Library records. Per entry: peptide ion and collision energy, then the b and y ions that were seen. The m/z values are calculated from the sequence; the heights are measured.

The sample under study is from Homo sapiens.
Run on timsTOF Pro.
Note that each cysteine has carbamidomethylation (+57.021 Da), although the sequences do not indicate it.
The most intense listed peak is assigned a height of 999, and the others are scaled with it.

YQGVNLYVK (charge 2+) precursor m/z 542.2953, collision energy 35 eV
246.181, 214 <y2>
292.129, 228 <b2>
349.151, 252 <b3>
409.245, 736 <y3>
448.219, 157 <b4>
522.329, 315 <y4>
562.262, 98 <b5>
636.372, 500 <y5>
675.346, 168 <b6>
735.440, 105 <y6>
792.461, 999 <y7>
920.520, 255 <y8>

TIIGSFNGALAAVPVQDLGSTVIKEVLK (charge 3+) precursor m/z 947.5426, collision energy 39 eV
328.223, 579 <b3>
616.403, 307 <y5>
619.345, 384 <b6>
733.388, 367 <b7>
813.477, 999 <y15(2+)>
828.555, 556 <y7>
863.011, 461 <y16(2+)>
934.049, 402 <y18(2+)>
974.531, 319 <b10>
990.591, 603 <y19(2+)>
1054.620, 561 <y21(2+)>
1111.641, 497 <y22(2+)>
1116.605, 201 <b12>
1186.741, 473 <y11>
1257.202, 414 <y25(2+)>
1301.767, 290 <y12>
1313.744, 585 <y26(2+)>

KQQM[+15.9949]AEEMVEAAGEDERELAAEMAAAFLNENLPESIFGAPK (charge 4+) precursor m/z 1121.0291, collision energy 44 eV
244.166, 536 <y2>
372.224, 744 <y4>
473.256, 653 <y9(2+)>
519.293, 340 <y5>
681.805, 542 <b12(2+)>
708.362, 470 <y13(2+)>
719.409, 438 <y7>
848.451, 600 <y8>
945.504, 999 <y9>
992.418, 438 <b8>
1058.588, 353 <y10>
1095.986, 359 <b19(2+)>
1131.504, 868 <b20(2+)>
1167.023, 581 <b21(2+)>
1172.631, 307 <y11>
1231.544, 790 <b22(2+)>
1332.583, 235 <b24(2+)>
1403.620, 751 <b26(2+)>
1415.717, 405 <y13>
1477.154, 59 <b27(2+)>

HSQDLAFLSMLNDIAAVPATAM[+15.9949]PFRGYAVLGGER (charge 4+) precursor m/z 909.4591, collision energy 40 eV
400.190, 280 <b7(2+)>
418.204, 178 <y4>
456.732, 897 <b8(2+)>
581.268, 575 <b5>
622.311, 267 <b11(2+)>
630.357, 794 <y6>
652.305, 376 <b6>
661.354, 534 <y12(2+)>
679.332, 787 <b12(2+)>
734.872, 999 <y13(2+)>
736.846, 671 <b13(2+)>
793.388, 547 <b14(2+)>
799.373, 479 <b7>
828.906, 712 <b15(2+)>
856.433, 951 <y16(2+)>
904.959, 746 <y17(2+)>
912.457, 513 <b8>
913.959, 445 <b17(2+)>
954.493, 561 <y18(2+)>
990.012, 534 <y19(2+)>
999.489, 452 <b9>
1025.531, 465 <y20(2+)>
1082.073, 472 <y21(2+)>
1130.530, 205 <b10>
1139.586, 848 <y22(2+)>
1196.608, 205 <y23(2+)>
1243.614, 390 <b11>
1362.186, 335 <y26(2+)>
1472.684, 178 <b13>

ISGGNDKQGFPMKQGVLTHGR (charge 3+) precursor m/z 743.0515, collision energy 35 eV
369.199, 539 <y3>
429.209, 824 <b5>
498.291, 627 <y9(2+)>
544.236, 467 <b6>
583.331, 532 <y5>
612.338, 423 <y11(2+)>
682.399, 175 <y6>
739.421, 882 <y7>
744.867, 445 <b14(2+)>
778.412, 999 <y14(2+)>
822.912, 744 <b16(2+)>
867.480, 394 <y8>
899.973, 401 <y16(2+)>
1004.480, 66 <b10>
1014.016, 729 <y19(2+)>
1057.532, 438 <y20(2+)>
1126.615, 642 <y10>

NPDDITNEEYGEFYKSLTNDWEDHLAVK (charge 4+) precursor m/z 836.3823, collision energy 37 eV
430.302, 555 <y4>
442.157, 658 <b4>
499.259, 726 <y8(2+)>
555.241, 495 <b5>
567.361, 598 <y5>
613.794, 999 <y10(2+)>
682.388, 504 <y6>
811.431, 990 <y7>
983.489, 760 <y16(2+)>
1076.521, 965 <y18(2+)>
1158.053, 879 <y19(2+)>
1191.480, 418 <b10>
1222.574, 401 <y20(2+)>

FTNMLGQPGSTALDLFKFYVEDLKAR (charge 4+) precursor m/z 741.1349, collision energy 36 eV
301.685, 999 <y5(2+)>
363.166, 638 <b3>
487.335, 598 <y4>
602.362, 329 <y5>
607.291, 592 <b5>
731.405, 532 <y6>
792.371, 329 <b7>
822.443, 526 <y13(2+)>
830.473, 283 <y7>
878.985, 565 <y14(2+)>
993.536, 72 <y8>
1037.054, 664 <y18(2+)>
1066.530, 440 <b19(2+)>
1085.581, 802 <y19(2+)>
1178.121, 545 <y21(2+)>
1268.700, 348 <y10>

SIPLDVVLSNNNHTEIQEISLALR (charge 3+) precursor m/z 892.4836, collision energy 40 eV
472.324, 64 <y4>
521.816, 588 <y9(2+)>
559.356, 446 <y5>
625.356, 553 <b6>
672.440, 517 <y6>
724.424, 645 <b7>
762.412, 553 <y13(2+)>
801.483, 602 <y7>
876.455, 701 <y15(2+)>
919.971, 779 <y16(2+)>
929.541, 312 <y8>
976.513, 489 <y17(2+)>
1026.048, 397 <y18(2+)>
1075.582, 588 <y19(2+)>
1133.095, 999 <y20(2+)>
1171.668, 319 <y10>
1189.637, 645 <y21(2+)>
1238.164, 531 <y22(2+)>
1272.716, 347 <y11>

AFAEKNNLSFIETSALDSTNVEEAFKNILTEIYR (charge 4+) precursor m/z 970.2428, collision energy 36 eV
388.190, 68 <b7(2+)>
547.287, 481 <b5>
561.783, 721 <b10(2+)>
618.325, 999 <b11(2+)>
681.357, 443 <y5>
682.846, 699 <b12(2+)>
733.370, 766 <b13(2+)>
775.373, 466 <b7>
776.886, 376 <b14(2+)>
794.441, 601 <y6>
868.946, 654 <b16(2+)>
888.457, 699 <b8>
919.986, 668 <y15(2+)>
970.510, 699 <y16(2+)>
975.489, 150 <b9>
1071.539, 451 <y18(2+)>
1122.558, 436 <b10>
1128.081, 428 <y19(2+)>
1163.600, 496 <y20(2+)>
1207.116, 443 <y21(2+)>
1235.642, 330 <b11>
1257.640, 466 <y22(2+)>
1322.161, 315 <y23(2+)>
1378.703, 623 <y24(2+)>
1666.338, 68 <y29(2+)>

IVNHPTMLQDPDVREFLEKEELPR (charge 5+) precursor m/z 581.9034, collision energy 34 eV
272.172, 674 <y2>
385.256, 688 <y3>
386.222, 163 <y6(2+)>
514.298, 355 <y4>
643.341, 281 <y5>
662.362, 274 <b6>
723.391, 999 <y11(2+)>
771.436, 592 <y6>
772.925, 747 <y12(2+)>
793.403, 592 <b7>
878.965, 607 <y14(2+)>
900.479, 866 <y7>
936.479, 637 <y15(2+)>
1057.050, 873 <y17(2+)>
1173.094, 548 <y19(2+)>

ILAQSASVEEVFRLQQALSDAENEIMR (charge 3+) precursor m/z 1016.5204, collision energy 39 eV
426.271, 786 <b4>
584.340, 611 <b6>
671.372, 466 <b7>
770.441, 194 <b8>
791.372, 378 <y6>
900.486, 475 <b16(2+)>
936.005, 766 <b17(2+)>
977.436, 340 <y8>
1036.063, 815 <b19(2+)>
1311.645, 892 <y23(2+)>
1411.193, 999 <y25(2+)>